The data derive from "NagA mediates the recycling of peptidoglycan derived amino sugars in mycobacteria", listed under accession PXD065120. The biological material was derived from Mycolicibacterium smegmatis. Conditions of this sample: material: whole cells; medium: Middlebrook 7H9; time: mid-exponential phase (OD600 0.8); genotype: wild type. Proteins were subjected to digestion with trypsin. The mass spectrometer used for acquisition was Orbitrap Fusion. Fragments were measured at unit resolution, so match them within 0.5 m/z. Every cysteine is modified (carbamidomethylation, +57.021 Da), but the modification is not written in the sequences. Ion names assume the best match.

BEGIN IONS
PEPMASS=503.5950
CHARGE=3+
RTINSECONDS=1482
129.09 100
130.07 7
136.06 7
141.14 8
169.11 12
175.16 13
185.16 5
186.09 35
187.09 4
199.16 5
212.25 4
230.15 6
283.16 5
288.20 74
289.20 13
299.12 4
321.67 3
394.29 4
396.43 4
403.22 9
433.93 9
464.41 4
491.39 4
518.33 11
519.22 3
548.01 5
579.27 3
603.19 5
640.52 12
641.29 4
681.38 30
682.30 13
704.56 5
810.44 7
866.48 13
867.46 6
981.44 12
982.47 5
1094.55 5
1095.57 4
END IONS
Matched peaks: y1 +R = 175.16, y2 +L = 288.20, y3 +D = 403.22, y4 +D = 518.33, y5 +Y = 681.38, y7 +GK = 866.48, y7²⁺ = 433.93, y8 +D = 981.44, y8²⁺ = 491.39, y9 +L = 1094.55, y9²⁺ = 548.01, y11²⁺ +GQ = 640.52, y12²⁺ +K = 704.56, b2 +TK = 230.15, b8-H2O = 810.44, immonium Y = 136.06, y4+i = 519.22, y5+i = 682.30, y7+i = 867.46, y8+i = 982.47, y9+i = 1095.57
Plausible peptides:
  TKGQLDGKYDDLR: 0.99
Calculated mass: 1507.7631 Da
Mass error: +0.1 ppm
Share of listed intensity explained: 52%
From protein: Alkyl hydroperoxide reductase AhpD (ahpD, Q50441)
Protein's organism: Mycolicibacterium smegmatis
Measured neutral mass: 1507.763 Da
Residues the ladder does not order: G3-Q4, G7-K8